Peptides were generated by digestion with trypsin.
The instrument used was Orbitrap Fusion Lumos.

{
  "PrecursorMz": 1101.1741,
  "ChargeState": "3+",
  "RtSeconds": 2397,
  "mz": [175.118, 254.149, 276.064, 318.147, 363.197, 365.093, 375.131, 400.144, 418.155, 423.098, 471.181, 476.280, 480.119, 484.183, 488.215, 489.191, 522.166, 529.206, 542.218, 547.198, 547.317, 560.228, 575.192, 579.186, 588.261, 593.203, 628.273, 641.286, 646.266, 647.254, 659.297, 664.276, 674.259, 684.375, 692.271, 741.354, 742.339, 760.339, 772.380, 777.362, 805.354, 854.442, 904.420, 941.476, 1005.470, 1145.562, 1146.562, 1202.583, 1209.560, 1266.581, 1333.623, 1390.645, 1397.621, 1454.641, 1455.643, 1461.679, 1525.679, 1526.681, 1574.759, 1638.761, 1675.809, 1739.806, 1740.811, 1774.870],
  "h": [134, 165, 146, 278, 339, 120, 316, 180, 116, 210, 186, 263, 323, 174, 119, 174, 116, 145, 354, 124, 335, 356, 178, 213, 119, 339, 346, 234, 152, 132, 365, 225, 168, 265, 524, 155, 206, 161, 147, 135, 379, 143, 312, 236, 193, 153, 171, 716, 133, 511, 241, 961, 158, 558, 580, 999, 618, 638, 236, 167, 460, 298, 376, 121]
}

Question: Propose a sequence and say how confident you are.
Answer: LGM(+15.99)C(+57.02)DVIVSGGSEAAVTIAGMGGFSSM(+15.99)HALSTR (99%)

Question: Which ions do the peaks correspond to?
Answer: 175.118 y1 | 363.197 y3 | 476.280 y4 | 547.317 y5 | 684.375 y6 | 1005.470 y9 | 1209.560 y11 | 1266.581 y12 | 1397.621 y13 | 1454.641 y14 | 1525.679 y15 | 1638.761 y16 | 1739.806 y17 | 318.147 b3 | 593.203 b5 | 692.271 b6 | 805.354 b7 | 904.420 b8 | 854.442 y8-CH4SO | 941.476 y9-CH4SO | 1145.562 y11-CH4SO | 1202.583 y12-CH4SO | 1333.623 y13-CH4SO | 1390.645 y14-CH4SO | 1461.679 y15-CH4SO | 1574.759 y16-CH4SO | 1675.809 y17-CH4SO | 1774.870 y18-CH4SO | 254.149 b3-CH4SO | 529.206 b5-CH4SO | 575.192 b5-H2O | 628.273 b6-CH4SO | 674.259 b6-H2O | 741.354 b7-CH4SO | 664.276 a6 | 777.362 a7 | 365.093 int(GM(+15.99)C(+57.02)) | 375.131 int(C(+57.02)DV) | 423.098 int(M(+15.99)C(+57.02)D) | 480.119 int(GM(+15.99)C(+57.02)D) | 488.215 int(C(+57.02)DVI) | 522.166 int(M(+15.99)C(+57.02)DV) | 1146.562 y11-CH4SO isotope | 1455.643 y14 isotope | 1526.681 y15 isotope | 1740.811 y17 isotope

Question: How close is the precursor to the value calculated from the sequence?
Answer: The m/z calculates to 1101.1822, so the error is -7.3 ppm.

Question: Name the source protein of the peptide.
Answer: 3-oxoacyl-[acyl-carrier-protein] synthase 2 (Fjoh_1138, A5FKU8), residues 194 to 226.

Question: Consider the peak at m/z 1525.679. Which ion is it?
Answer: Assignment for m/z 1525.679: y15, i.e. the last 15 residues (AGMGGFSSMHALSTR), charge 1+.

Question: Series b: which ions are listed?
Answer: b3, b5, b6, b7 and b8.